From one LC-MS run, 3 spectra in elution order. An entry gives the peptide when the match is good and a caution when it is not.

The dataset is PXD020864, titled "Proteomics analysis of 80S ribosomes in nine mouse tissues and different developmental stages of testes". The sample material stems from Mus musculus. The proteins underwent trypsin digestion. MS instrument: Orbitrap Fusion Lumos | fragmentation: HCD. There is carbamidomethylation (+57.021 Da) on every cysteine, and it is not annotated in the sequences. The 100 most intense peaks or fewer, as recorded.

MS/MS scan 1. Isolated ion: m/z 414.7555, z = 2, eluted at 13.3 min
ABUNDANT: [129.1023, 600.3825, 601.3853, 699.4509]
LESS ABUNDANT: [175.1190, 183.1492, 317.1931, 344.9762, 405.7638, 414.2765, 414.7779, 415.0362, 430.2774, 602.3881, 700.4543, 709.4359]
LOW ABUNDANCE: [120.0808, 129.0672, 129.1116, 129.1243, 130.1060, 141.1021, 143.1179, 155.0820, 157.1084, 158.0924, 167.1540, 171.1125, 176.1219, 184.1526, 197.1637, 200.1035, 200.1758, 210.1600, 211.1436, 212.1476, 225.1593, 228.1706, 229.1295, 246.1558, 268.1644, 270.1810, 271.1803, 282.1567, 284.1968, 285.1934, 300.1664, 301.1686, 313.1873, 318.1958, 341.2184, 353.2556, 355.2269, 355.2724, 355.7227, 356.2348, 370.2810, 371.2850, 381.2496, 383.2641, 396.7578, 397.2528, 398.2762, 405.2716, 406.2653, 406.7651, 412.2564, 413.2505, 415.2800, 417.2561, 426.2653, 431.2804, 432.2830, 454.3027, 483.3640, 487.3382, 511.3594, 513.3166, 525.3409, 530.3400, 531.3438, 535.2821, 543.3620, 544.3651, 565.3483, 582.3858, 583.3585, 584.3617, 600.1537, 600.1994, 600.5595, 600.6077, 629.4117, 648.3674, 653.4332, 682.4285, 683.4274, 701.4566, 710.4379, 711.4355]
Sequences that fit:
1. KQINVAR (45%)
2. GAAVIK(+43.01)AR (10%)
What each peak is, taking the likeliest candidate:
m/z 157.11: y1-H2O
m/z 158.09: y1-NH3
m/z 175.12: y1
m/z 176.12: y1 13C
m/z 229.13: y2-NH3
m/z 246.16: y2
m/z 565.35: b5-H2O
m/z 583.36: b5
m/z 584.36: b5 13C

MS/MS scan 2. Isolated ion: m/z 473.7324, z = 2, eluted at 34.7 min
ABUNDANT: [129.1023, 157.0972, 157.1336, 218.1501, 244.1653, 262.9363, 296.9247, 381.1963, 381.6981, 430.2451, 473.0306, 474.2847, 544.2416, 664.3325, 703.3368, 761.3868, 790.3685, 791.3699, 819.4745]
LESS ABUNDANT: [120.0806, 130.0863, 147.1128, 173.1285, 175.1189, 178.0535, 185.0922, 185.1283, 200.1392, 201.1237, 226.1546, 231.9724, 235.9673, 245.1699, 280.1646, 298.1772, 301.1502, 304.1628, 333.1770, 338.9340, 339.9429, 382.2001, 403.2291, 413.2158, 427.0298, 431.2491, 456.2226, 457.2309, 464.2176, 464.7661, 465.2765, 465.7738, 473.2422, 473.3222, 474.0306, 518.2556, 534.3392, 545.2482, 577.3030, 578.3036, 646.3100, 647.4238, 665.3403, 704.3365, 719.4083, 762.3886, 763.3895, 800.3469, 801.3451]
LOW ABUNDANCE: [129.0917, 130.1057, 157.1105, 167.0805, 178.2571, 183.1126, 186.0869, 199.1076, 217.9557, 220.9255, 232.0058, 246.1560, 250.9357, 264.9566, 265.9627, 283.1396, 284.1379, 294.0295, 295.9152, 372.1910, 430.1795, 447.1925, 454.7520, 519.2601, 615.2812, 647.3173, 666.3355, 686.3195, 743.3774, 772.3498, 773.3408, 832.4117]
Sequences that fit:
1. (+43.01)-LSGQDVER (90%)
PTMs: carbamylation on the N-terminus
Calculated mass: 945.4516 Da
Order not fixed by the main ion series: none
What each peak is:
m/z 129.10: a1
m/z 130.11: a1 13C
m/z 157.10: b1
m/z 175.12: y1
m/z 283.14: b3-H2O
m/z 301.15: b3
m/z 304.16: y2
m/z 403.23: y3
m/z 518.26: y4
m/z 519.26: y4 13C
m/z 544.24: b5
m/z 545.25: b5 13C
m/z 646.31: y5
m/z 647.32: y5 13C
m/z 686.32: y6-NH3
m/z 703.34: y6
m/z 704.34: y6 13C
m/z 772.35: b7
m/z 773.34: y7-NH3
m/z 790.37: y7
m/z 791.37: y7 13C

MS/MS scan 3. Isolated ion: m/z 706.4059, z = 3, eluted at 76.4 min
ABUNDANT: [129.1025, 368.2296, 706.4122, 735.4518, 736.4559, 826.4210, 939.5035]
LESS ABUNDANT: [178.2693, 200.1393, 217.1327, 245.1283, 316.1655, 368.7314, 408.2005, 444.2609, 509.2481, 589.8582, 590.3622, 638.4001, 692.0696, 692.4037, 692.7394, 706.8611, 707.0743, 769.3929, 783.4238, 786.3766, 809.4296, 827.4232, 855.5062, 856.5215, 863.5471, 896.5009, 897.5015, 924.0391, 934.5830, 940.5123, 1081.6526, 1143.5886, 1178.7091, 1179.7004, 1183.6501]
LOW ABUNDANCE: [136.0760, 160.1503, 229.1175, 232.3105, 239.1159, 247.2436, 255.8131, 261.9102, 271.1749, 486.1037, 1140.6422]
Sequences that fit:
1. (+43.01)-AGVHTFLGIPFAKPPVGPLR (85%)
PTMs: carbamylation on the N-terminus
Calculated mass: 2116.1946 Da
Order not fixed by the main ion series: A1-V3, F6-L7, V16-R20
What each peak is:
m/z 200.14: AK internal
m/z 217.13: PF-CO internal
m/z 239.12: HT internal
m/z 245.13: PF internal
m/z 271.17: y5 2+
m/z 316.17: PFA internal
m/z 368.23: y7 2+
m/z 368.73: y7 2+ 13C
m/z 408.20: b4
m/z 444.26: PFAK internal
m/z 509.25: b5
m/z 589.86: y11 2+
m/z 590.36: y11 2+ 13C
m/z 638.40: y6
m/z 735.45: y7
m/z 736.46: y7 13C
m/z 769.39: b7
m/z 826.42: b8
m/z 827.42: b8 13C
m/z 855.51: y16 2+
m/z 863.55: y8
m/z 924.04: y17 2+
m/z 934.58: y9
m/z 939.50: b9
m/z 940.51: b9 13C
m/z 1081.65: y10
m/z 1178.71: y11